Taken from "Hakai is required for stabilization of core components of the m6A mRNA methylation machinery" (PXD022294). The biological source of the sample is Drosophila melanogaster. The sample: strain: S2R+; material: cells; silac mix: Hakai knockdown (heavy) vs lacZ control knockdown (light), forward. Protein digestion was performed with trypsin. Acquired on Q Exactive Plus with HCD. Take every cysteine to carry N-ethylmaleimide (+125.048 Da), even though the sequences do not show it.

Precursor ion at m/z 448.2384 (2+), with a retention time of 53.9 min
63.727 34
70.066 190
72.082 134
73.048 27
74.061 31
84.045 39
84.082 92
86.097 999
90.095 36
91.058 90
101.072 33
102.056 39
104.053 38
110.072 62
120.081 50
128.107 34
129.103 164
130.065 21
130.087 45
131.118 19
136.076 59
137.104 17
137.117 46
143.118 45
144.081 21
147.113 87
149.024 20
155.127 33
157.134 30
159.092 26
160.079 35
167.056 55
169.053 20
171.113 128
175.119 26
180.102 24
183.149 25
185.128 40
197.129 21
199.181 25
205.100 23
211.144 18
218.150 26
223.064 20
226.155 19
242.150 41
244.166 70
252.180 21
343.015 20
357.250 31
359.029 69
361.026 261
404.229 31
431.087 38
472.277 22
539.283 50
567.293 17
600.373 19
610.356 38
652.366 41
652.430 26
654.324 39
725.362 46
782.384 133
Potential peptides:
1) LGASYWAK (confident, 99%)
Molecular formula: C43H62N10O11; Mass error: +2.6 ppm; Intensity explained: 48%; Bonds covered: 7 of 7; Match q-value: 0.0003; Precursor neutral mass: 894.462 Da; Order taken from the database: none
What each peak is: 84.082 imm. K-NH3 | 86.097 imm. L/I | 129.103 y1-H2O | 130.087 y1-NH3 | 136.076 imm. Y | 143.118 a2 | 147.113 y1 | 159.092 imm. W | 171.113 b2 | 218.150 y2 | 242.150 b3 | 404.229 y3 | 567.293 y4 | 654.324 y5 | 725.362 y6 | 782.384 y7